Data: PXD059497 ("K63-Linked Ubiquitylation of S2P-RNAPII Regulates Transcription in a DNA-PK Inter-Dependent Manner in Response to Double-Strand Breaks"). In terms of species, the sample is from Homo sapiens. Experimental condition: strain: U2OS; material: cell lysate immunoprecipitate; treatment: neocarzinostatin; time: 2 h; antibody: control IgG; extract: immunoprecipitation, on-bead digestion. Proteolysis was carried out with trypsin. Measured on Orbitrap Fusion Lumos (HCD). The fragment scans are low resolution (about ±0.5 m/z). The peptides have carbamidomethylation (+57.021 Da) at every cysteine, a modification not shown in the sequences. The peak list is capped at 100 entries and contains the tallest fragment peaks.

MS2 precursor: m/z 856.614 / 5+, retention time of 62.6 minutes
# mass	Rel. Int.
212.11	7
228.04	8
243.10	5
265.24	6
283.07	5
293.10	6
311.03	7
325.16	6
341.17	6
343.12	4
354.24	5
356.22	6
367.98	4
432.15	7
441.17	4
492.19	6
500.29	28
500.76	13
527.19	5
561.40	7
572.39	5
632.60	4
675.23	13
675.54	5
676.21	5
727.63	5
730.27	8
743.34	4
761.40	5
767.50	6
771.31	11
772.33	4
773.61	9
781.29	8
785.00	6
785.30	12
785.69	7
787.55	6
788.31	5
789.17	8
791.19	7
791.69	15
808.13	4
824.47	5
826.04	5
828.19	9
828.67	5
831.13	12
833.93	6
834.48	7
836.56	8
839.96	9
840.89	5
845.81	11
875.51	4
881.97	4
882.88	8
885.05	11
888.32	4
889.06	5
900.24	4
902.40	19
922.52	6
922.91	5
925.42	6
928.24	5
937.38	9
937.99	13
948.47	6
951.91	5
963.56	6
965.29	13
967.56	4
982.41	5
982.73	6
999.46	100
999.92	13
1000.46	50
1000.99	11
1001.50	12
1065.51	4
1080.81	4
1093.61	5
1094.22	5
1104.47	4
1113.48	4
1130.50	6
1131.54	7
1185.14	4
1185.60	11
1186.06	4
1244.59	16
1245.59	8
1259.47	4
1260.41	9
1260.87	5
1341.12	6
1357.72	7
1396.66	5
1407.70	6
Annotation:
- 432.15: y3 +EQR
- 675.23: y5 +NE
- 902.40: y7 +NL
- 999.46: y8 +P
- 500.29: y8 2+
- 1130.50: y9 +M
- 1244.59: y10 +N
- 1357.72: y11 +L
- 356.22: b3 +KLN
- 572.39: b5 +ES
- 836.56: b15 2+
- 965.29: b17 2+ +KE
- 1185.60: b21 2+
- 839.96: b22 3+ +F
- 937.38: b24 3+ +YE
- 1113.48: y9-NH3
- 771.31: b7 or y6-NH3
- 1245.59: y10 M+1
Hits:
- KLNESQAPKADNNFNKEQQNAFYEILNMPNLNEEQR	firm
Mods: none; Elemental formula: C183H284N54O63S; Matched intensity: 33%; Cleavages seen: 14 of 35; Protein match: Immunoglobulin G-binding protein A (spa, P38507); Observed mass: 4278.034 Da; Order not shown by the fragments: K1-N3, E4-S5, Q6-N15, K16-E17, Q18-A21, Y23-E24, N30-L31, N32-E33, E34-R36